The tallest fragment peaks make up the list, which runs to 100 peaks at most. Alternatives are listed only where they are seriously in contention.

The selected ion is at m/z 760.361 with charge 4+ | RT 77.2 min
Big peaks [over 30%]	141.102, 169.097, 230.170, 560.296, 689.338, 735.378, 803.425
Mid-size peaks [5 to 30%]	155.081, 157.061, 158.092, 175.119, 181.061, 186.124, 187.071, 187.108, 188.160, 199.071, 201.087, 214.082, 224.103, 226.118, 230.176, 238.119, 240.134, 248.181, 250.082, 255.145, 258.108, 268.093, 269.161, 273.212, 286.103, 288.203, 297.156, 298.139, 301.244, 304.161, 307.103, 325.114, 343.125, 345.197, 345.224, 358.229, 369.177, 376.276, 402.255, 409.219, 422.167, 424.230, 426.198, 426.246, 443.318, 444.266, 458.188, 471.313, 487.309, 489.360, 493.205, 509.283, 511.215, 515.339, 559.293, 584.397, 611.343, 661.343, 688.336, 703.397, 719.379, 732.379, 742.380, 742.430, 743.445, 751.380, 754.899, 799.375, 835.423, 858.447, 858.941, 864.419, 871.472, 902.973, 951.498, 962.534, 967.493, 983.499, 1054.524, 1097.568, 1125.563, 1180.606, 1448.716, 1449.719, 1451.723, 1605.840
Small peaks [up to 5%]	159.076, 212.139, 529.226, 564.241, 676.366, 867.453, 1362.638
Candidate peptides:
1) (+42.01)-SSSGPAAEGEGTPAQPASEK(+229.16)EPEM(+15.99)PGPR (0.90)
Modified residues: acetylation on the N-terminus, a TMT 6/10/11-plex tag on K20 and oxidation on M24 | Chemical formula: C123[13C]4H201N34[15N]O49S | Calculated mass: 3037.4138 Da | Share of listed intensity explained: 36% | Bonds covered: 8 of 27 | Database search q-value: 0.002 | Protein's organism: Sus scrofa | Order not fixed by the main ion series: S1-P5, A7-T12, P13-Q15, P16-A17, S18-E21, P22-M24, P25-P27
Labelled peaks: 175.12 -> y1 | 426.25 -> y4 | 799.38 -> y7 | 751.38 -> y11²⁺ | 835.42 -> y13²⁺ | 983.50 -> y16²⁺ | 458.19 -> b5 | 529.23 -> b6 | 158.09 -> y1-NH3 | 255.15 -> y2-NH3 | 409.22 -> y4-NH3 | 509.28 -> y5-CH4SO | 735.38 -> y7-CH4SO | 864.42 -> y8-CH4SO | 719.38 -> y11-CH4SO²⁺ | 742.38 -> y11-H2O²⁺ | 1605.84 -> y13-CH4SO | 803.43 -> y13-CH4SO²⁺ | 951.50 -> y16-CH4SO²⁺ | 199.07 -> b2-H2O | 286.10 -> b3-H2O | 343.13 -> b4-H2O | 511.22 -> b6-H2O | 230.17 -> intact tag

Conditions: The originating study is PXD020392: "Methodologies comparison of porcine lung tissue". Sample organism: Sus scrofa domesticus. Proteins were digested with trypsin. The fragmentation method was HCD, and the measurements were made on Orbitrap Fusion Lumos.